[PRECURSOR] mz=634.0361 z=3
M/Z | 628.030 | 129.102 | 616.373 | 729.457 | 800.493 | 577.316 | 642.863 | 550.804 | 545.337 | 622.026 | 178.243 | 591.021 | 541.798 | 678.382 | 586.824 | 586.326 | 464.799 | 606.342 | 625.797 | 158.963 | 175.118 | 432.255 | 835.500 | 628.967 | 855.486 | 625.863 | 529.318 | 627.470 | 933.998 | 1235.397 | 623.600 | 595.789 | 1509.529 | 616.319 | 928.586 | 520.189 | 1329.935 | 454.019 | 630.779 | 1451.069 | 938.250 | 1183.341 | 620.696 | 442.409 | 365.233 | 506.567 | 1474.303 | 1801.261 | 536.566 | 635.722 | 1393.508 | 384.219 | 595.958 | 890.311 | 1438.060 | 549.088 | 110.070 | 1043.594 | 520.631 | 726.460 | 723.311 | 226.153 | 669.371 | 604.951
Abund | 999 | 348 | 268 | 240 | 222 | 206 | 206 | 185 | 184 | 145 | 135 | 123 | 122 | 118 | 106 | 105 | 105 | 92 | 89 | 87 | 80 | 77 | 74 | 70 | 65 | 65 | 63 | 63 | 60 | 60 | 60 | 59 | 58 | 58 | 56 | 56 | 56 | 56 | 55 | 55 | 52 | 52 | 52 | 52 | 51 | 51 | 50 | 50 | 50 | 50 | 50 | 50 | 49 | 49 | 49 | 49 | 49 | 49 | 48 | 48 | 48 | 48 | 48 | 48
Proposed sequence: ETKKRAEEKALAIKER
Reliability: confident
Modifications: none | Monoisotopic mass: 1899.0902 Da | Precursor error: -1.9 ppm | Backbone bonds with an ion: 10 of 15 | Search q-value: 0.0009 | Source protein: Neprilysin (MME, P08473) | Residues: 464-479 | Taxon: Homo sapiens | Neutral mass: 1899.086 Da | Order not shown by the fragments: K3-E7, K14-E15
Identified fragments:
175.118  y1
432.255  y3
545.337  y4
616.373  y5
729.457  y6
365.233  y6^2
800.493  y7
928.586  y8
464.799  y8^2
529.318  y9^2
835.500  y14^2
591.021  y15^3
550.804  b9^2
586.326  b10^2
642.863  b11^2
678.382  b12^2
541.798  b9-18^2
577.316  b10-18^2
669.371  b12-18^2
628.030  parent-18^3
586.824  b10^2 13C

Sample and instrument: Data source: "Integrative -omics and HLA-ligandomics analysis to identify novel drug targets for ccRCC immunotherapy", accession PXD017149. Material from Homo sapiens was analysed. Sample details: material: tumor tissue; clinical group: clear cell renal cell carcinoma; extract: HLA class II peptides (Tü39 and L243 immunoprecipitation). The peptides were measured without protease digestion. Acquisition: HCD on LTQ Orbitrap.